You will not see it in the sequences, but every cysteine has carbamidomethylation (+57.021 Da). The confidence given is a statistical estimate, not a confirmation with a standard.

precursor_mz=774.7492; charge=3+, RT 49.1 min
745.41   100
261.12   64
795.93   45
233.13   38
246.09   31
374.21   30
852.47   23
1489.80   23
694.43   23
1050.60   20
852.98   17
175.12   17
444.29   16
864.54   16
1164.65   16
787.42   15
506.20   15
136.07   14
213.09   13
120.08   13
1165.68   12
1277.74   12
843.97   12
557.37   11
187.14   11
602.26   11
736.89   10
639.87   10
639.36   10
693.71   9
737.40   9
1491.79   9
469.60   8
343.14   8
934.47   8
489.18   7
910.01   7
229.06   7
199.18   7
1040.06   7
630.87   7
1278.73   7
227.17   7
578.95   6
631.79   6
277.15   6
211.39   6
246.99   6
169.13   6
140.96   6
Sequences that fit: {"MNPYILTPDLNGEGLHIGIVR": 0.99}
Modified residues: none
Theoretical neutral mass: 2321.2202 Da
Precursor error: +2.4 ppm
Cleavages seen: 14 of 20
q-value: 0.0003
Stretches of unproven order: M1-N2, P8-D9, G12-E13, G14-L15, G18-V20
Peak identities: imm(Y) = 136.07, y1 = 175.12, internal-IL-CO = 199.18, internal-PD = 213.09, internal-IL = 227.17, b2-NH3 = 229.06, internal-PY-CO = 233.13, b2 = 246.09, internal-PY = 261.12, internal-YI = 277.15, b3 = 343.14, internal-PYI = 374.21, y4 = 444.29, b4-NH3 = 489.18, b4 = 506.20, y5 = 557.37, b5-NH3 = 602.26, y12^2+ = 639.36, y12^2+ iso1 = 639.87, y6 = 694.43, y14-NH3^2+ = 736.89, y14^2+ = 745.41, y15-NH3^2+ = 787.42, y15^2+ = 795.93, y16^2+ = 852.47, y8 = 864.54, y10 = 1050.60, y11 = 1164.65, y14 = 1489.80

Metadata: Cleavage enzyme: trypsin. Note that the data were acquired on Orbitrap Exploris 480 with HCD fragmentation.